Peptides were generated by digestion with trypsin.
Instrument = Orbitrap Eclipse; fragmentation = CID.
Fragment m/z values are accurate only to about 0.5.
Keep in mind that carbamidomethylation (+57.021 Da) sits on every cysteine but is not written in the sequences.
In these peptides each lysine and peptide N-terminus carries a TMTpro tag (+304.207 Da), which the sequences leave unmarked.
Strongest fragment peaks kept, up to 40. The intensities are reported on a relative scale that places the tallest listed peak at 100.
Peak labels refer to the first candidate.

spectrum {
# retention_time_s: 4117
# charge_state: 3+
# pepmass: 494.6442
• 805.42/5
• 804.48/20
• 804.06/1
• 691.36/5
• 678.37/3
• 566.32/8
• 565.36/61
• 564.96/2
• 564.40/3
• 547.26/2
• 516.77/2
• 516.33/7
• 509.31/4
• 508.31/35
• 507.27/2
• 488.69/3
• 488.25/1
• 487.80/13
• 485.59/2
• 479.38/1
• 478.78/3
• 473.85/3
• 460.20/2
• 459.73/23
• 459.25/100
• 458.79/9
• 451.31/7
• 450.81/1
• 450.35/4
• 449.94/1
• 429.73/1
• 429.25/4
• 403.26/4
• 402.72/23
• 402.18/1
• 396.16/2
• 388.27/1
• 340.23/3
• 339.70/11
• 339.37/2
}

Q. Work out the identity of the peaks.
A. y1+ +K at 451.31; y2+ +G at 508.31; y3+ +G at 565.36; y4+ +I at 678.37; y4++ at 339.70; b4+ at 691.36; b5+ +L at 804.48; b5++ at 402.72; b6++ +I at 459.73; b7++ +G at 487.80; b8++ +G at 516.33; b6-H2O++ at 450.35; b7-H2O++ at 478.78; b8-H2O++ at 507.27; a3+ at 564.40; y2+ 13C at 509.31; y3+ 13C at 566.32; b5+ 13C at 805.42

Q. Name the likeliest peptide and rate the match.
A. ATDVLIGGK - 99%